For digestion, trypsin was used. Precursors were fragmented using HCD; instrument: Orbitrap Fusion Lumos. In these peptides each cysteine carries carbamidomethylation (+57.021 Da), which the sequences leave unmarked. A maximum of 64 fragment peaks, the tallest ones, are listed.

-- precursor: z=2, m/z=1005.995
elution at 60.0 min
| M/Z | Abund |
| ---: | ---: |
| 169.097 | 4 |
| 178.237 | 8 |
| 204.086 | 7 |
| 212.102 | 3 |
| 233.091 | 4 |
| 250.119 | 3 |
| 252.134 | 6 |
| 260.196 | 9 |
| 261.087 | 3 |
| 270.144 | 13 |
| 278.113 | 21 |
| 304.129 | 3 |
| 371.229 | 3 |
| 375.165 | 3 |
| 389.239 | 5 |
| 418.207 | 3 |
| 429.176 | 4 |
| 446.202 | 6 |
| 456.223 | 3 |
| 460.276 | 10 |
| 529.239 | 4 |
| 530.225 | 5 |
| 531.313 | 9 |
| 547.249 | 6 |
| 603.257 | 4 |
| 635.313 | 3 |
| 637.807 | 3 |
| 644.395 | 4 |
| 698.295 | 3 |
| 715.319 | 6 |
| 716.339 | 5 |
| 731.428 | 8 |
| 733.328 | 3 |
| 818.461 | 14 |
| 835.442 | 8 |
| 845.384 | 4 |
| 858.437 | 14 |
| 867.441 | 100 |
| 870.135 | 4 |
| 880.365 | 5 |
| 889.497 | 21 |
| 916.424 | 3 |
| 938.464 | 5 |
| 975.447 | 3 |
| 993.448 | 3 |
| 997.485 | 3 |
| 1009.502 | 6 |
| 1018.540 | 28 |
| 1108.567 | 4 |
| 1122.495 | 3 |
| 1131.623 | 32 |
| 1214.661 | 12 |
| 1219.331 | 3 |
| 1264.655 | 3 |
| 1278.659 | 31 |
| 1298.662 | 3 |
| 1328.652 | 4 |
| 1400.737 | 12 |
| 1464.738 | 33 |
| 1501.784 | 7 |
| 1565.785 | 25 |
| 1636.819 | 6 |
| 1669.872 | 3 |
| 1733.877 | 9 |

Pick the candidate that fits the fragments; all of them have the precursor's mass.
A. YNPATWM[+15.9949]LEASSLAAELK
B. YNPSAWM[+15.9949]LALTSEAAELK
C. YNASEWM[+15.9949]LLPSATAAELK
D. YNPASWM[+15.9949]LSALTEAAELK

A.

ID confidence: 99%
Fragment assignments:
* 260.196 = y2 +LK
* 389.239 = y3 +E
* 460.276 = y4 +A
* 531.313 = y5 +A
* 644.395 = y6 +L
* 731.428 = y7 +S
* 818.461 = y8 +S
* 889.497 = y9 +A
* 1018.540 = y10 +E
* 1131.623 = y11 +L
* 1278.659 = y12 +M[+15.9949]
* 1464.738 = y13 +W
* 1565.785 = y14 +T
* 1636.819 = y15 +A
* 1733.877 = y16 +P
* 867.441 = y16(2+)
* 278.113 = b2 +YN
* 375.165 = b3 +P
* 446.202 = b4 +A
* 547.249 = b5 +T
* 733.328 = b6 +W
* 880.365 = b7 +M[+15.9949]
* 993.448 = b8 +L
* 1122.495 = b9 +E
* 371.229 = y3-18
* 1214.661 = y12-64
* 1400.737 = y13-64
* 1501.784 = y14-64
* 1669.872 = y16-64
* 835.442 = y16-64(2+)
* 858.437 = y16-18(2+)
* 261.087 = b2-17
* 429.176 = b4-17
* 529.239 = b5-18
* 530.225 = b5-17
* 715.319 = b6-18
* 250.119 = a2
* 418.207 = a4
* 997.485 = precursor-17(2+)
* 169.097 = int(PA)
* 212.102 = int(NP)
* 252.134 = int(PAT-18)
* 270.144 = int(PAT)
* 456.223 = int(PATW)
* 603.257 = int(PATWM[+15.9949])
* 716.339 = int(PATWM[+15.9949]L)